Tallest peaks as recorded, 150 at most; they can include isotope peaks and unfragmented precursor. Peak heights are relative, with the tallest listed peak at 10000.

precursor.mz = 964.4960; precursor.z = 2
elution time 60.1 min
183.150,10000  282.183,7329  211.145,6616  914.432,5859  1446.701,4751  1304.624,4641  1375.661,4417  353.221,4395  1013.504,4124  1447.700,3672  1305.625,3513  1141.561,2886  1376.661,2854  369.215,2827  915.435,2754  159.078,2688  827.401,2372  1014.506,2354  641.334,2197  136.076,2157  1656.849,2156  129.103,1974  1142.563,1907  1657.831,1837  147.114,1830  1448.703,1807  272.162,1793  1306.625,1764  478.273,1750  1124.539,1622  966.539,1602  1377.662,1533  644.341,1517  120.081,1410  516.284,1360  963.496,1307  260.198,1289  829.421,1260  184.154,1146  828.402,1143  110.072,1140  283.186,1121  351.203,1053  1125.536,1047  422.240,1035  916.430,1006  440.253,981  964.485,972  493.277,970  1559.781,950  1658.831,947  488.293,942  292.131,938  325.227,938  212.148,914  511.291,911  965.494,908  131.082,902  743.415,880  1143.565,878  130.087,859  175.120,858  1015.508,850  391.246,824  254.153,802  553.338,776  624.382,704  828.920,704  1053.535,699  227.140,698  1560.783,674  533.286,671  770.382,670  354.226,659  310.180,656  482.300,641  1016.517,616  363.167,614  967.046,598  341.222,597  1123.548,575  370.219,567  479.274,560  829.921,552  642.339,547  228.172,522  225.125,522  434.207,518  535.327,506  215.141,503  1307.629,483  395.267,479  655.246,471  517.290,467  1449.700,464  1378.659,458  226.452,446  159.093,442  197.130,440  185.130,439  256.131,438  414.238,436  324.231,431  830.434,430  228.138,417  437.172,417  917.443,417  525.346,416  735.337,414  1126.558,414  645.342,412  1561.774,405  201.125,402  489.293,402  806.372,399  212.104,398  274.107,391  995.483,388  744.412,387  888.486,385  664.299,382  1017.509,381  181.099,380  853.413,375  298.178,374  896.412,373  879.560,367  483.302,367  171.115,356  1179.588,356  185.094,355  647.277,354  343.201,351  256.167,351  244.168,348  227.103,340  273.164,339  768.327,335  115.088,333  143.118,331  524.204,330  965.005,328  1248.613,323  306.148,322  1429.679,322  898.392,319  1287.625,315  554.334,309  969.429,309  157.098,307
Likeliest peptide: SALPIAAYQVSGEYSMIK, firm
Mods: none | Mass error: +0.7 ppm | Order not fixed by the main ion series: S1-A2, S15-M16
Fragment annotation: 147.114 y1, 260.198 y2, 478.273 y4, 641.334 y5, 770.382 y6, 827.401 y7, 914.432 y8, 1013.504 y9, 1141.561 y10, 1304.624 y11, 1375.661 y12, 1446.701 y13, 1559.781 y14, 1656.849 y15, 828.920 y15++, 159.078 b2, 272.162 b3, 369.215 b4, 482.300 b5, 553.338 b6, 129.103 y1-H2O, 130.087 y1-NH3, 995.483 y9-H2O, 1123.548 y10-H2O, 1124.539 y10-NH3, 1429.679 y13-NH3, 254.153 b3-H2O, 351.203 b4-H2O, 535.327 b6-H2O, 131.082 a2, 244.168 a3, 341.222 a4, 525.346 a6, 183.150 int(LP-CO), 185.130 int(AL), 211.145 int(LP), 228.138 int(QV), 256.167 int(IAA), 274.107 int(SGE), 282.183 int(ALP), 292.131 int(YQ), 306.148 int(AAY), 324.231 int(LPI), 353.221 int(PIAA), 363.167 int(AYQ), 395.267 int(ALPI), 434.207 int(AAYQ), 437.172 int(SGEY), 516.284 int(PIAAY), 644.341 int(PIAAYQ), 136.076 Imm-Y, 184.154 int(LP-CO) isotope, 212.148 int(LP) isotope, 273.164 b3 isotope, 283.186 int(ALP) isotope, 354.226 int(PIAA) isotope, 370.219 b4 isotope, 479.274 y4 isotope, 483.302 b5 isotope, 517.290 int(PIAAY) isotope, 642.339 y5 isotope, 645.342 int(PIAAYQ) isotope, 828.402 y7 isotope, 829.421 y15++ isotope, 829.921 y15++ 2nd isotope, 915.435 y8 isotope, 1014.506 y9 isotope, 1015.508 y9 2nd isotope, 1016.517 y9 3rd isotope, 1125.536 y10-NH3 isotope, 1142.563 y10 isotope, 1143.565 y10 2nd isotope, 1305.625 y11 isotope, 1306.625 y11 2nd isotope, 1307.629 y11 3rd isotope, 1376.661 y12 isotope, 1377.662 y12 2nd isotope, 1378.659 y12 3rd isotope, 1447.700 y13 isotope, 1448.703 y13 2nd isotope, 1449.700 y13 3rd isotope, 1560.783 y14 isotope, 1561.774 y14 2nd isotope

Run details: The digest was prepared with trypsin. Dissociation method: HCD.